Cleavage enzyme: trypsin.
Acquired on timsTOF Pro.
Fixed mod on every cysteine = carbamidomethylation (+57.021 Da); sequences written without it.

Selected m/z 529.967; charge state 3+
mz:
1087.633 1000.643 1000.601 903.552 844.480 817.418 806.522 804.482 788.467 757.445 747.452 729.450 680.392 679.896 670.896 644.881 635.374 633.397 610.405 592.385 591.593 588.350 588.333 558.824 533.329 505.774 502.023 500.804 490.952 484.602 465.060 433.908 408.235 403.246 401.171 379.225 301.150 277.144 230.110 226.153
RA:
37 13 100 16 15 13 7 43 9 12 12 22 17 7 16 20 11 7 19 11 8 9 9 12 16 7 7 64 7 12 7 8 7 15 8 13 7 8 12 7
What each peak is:
y5 610.405
y6 +H 747.452
y7 +G 804.482
y8 +V 903.552
y9 +P 1000.601
y9^2+ 500.804
y10 +S 1087.633
y13^2+ +ALS 679.896
b2 +TQ 230.110
b3 +A 301.150
y2-18 226.153
y12-18^2+ 635.374
y13-18^2+ 670.896
Best match: TQALSSPVGHRPLPK, secure
Modified residues: none | Share of listed intensity explained: 54% | Bond coverage: 8 of 14 | Source protein: VWFA domain-containing protein (LOC116041552, A0A8C9ZV99) | Location: 239-253 | Precursor neutral mass: 1586.879 Da